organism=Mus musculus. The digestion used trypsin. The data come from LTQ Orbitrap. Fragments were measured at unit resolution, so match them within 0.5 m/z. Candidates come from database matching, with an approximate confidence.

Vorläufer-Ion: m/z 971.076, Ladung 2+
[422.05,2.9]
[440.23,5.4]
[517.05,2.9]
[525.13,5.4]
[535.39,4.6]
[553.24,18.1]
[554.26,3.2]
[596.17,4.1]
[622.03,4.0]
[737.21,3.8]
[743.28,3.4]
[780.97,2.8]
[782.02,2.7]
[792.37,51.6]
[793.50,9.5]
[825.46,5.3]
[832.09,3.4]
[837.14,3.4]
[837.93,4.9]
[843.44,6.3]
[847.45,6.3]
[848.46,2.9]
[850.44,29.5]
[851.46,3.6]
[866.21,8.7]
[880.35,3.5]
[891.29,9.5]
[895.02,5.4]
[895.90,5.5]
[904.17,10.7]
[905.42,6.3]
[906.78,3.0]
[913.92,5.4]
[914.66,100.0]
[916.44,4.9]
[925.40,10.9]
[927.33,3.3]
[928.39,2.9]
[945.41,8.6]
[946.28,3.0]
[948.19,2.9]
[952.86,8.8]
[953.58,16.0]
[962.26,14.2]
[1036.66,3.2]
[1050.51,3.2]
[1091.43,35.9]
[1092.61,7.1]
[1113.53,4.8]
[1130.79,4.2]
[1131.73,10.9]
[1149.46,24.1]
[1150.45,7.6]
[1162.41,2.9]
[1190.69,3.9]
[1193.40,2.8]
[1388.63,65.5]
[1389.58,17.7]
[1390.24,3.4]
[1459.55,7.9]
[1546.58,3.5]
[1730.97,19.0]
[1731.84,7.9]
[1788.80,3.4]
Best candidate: IPPSSAPTVLSVPAGTTIVK(+6)
Chance of being right: 99%
Alternatives: none found
Explained intensity: 67%; Cleavages seen: 8 of 19
Explained peaks:
- 792.37: y8
- 891.29: y9
- 1091.43: y11
- 1190.69: y12
- 1388.63: y14
- 1730.97: y18
- 866.21: y18^2
- 914.66: y19^2
- 553.24: b6
- 850.44: b9
- 1050.51: b11
- 1149.46: b12
- 1788.80: b19
- 945.41: b10-H2O
- 525.13: a6
- 554.26: b6 isotope
- 793.50: y8 isotope
- 851.46: b9 isotope
- 946.28: b10-H2O isotope
- 1092.61: y11 isotope
- 1150.45: b12 isotope
- 1389.58: y14 isotope
- 1731.84: y18 isotope